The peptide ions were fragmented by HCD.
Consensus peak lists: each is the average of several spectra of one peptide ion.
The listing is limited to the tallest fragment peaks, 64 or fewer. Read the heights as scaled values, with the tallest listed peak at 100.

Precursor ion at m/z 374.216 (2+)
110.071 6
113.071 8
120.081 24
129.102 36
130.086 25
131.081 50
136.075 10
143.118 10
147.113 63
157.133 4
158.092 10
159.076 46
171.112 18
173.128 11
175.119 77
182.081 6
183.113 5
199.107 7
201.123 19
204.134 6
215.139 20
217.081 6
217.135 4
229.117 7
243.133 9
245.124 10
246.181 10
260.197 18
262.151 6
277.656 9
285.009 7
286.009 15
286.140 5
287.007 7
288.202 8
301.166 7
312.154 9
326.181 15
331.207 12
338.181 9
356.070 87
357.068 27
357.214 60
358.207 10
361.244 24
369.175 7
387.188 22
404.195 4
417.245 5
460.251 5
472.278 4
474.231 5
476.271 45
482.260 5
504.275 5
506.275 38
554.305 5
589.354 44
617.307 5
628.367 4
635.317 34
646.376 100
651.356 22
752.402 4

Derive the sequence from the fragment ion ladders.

Given a precursor m/z of 374.216 and a charge of 2+, the neutral mass equals 746.417 Da.

Stepping through the y ions from the C-terminus, beginning from water plus a proton (19.018):
y1 147.113: +128.095 = K
y2 260.197: +113.084 = L/I
y3 361.244: +101.047 = T
y4 476.271: +115.027 = D
y5 589.354: +113.083 = L/I
y6 646.376: +57.022 = G
The whole peptide (MH+) lies 101.05 above the last y ion, matching T

Beginning at a proton (1.007), read the b ions from the N-terminus:
b2 159.076: +158.069 = a gap that fits A + S, or G + T (order open)
b4 387.188: +228.112 = a gap that fits D + L/I, or E + V, or M + P (order open)
Going from the last b ion to the whole peptide (MH+ minus water): 342.23 = an open gap

The peptide comes out as TGLDTLK, calculated mass 746.417 Da. The masses do not tell L from I, so that choice is not read from the ladders.

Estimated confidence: very high
Fragment ions:
147.113: y1
260.197: y2
361.244: y3
476.271: y4
589.354: y5
646.376: y6
159.076: b2
387.188: b4
129.102: y1-H2O
130.086: y1-NH3
628.367: y6-H2O
369.175: b4-H2O
131.081: a2
286.140: int. GLD